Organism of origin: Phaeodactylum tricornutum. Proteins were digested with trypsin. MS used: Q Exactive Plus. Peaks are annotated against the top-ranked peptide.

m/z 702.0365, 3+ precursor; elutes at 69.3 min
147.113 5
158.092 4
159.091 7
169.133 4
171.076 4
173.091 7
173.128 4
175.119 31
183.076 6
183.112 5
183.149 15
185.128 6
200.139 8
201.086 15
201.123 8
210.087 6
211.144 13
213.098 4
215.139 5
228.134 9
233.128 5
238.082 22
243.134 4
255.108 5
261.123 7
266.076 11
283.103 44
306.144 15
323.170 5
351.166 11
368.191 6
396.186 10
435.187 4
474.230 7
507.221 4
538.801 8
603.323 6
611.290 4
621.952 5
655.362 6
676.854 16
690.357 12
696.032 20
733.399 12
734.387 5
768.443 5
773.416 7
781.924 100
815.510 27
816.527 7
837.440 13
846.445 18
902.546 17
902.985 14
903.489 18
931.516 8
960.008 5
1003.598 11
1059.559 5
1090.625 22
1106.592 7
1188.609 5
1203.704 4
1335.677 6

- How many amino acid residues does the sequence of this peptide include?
  Residues: 16.

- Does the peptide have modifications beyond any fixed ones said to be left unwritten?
  Yes, the peptide bears carbamidomethylation on the N-terminus.

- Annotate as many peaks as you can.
  - 175.119: y1
- 538.801: y8^2
- 603.323: y9^2
- 676.854: y10^2
- 733.399: y11^2
- 781.924: y12^2
- 846.445: y13^2
- 902.985: y14^2
- 960.008: y15^2
- 655.362: y5-17
- 768.443: y6-17
- 931.516: y7-17
- 1059.559: y8-17
- 1188.609: y9-17
- 1335.677: y10-17
- 773.416: y12-17^2
- 837.440: y13-18^2
- 283.103: b2-17
- 396.186: b3-17
- 734.387: b6-18
- 158.092: a1
- 696.032: precursor-18^3
- 183.149: internal-PL-28
- 200.139: internal-NL-28
- 211.144: internal-PL
- 215.139: internal-LE-28
- 228.134: internal-NL
- 243.134: internal-LE
- 903.489: y14^2 13C

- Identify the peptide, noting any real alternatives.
  (cam)-QNLEPLFEQYINNLRR
Conf.: 0.85

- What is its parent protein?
  Keratin, type II cytoskeletal 5 (KRT5, P13647, Homo sapiens), residues 213 to 228 (not unique: other genes encoding it, 2).

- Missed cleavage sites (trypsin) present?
  No cut occurred after R15, so the count is 1.

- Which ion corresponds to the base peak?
  The signal at m/z 781.924 corresponds to y12^2, namely the last 12 residues (PLFEQYINNLRR), charge 2+.

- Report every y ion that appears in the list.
  y1, y8, y9, y10, y11, y12, y13, y14 and y15.